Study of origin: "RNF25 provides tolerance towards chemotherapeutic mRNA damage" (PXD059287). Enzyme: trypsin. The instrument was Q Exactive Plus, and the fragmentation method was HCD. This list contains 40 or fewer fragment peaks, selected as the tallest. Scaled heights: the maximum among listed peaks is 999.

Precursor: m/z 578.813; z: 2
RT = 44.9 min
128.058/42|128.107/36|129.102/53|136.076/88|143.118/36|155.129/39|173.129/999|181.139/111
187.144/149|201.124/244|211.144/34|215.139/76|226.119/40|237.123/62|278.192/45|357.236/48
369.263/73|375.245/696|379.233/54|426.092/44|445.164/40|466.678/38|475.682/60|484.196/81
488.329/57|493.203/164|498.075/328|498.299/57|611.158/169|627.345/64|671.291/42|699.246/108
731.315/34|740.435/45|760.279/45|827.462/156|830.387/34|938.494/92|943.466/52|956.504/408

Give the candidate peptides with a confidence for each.
TVESLEETLK(+8.01) (99%)

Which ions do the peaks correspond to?
y_1 = 155.129, a_2 = 173.129, int. TL-CO = 187.144, b_2 = 201.124, int. TL = 215.139, y_3 = 369.263, y_4 = 498.299, y_5 = 627.345, y_6 = 740.435, y_7 = 827.462, y_8-H2O = 938.494, y_8 = 956.504

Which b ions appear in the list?
b2.

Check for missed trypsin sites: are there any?
Zero.

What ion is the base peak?
m/z 173.129 is identified as a_2, representing the first 2 residues (TV), charge 1+, minus CO.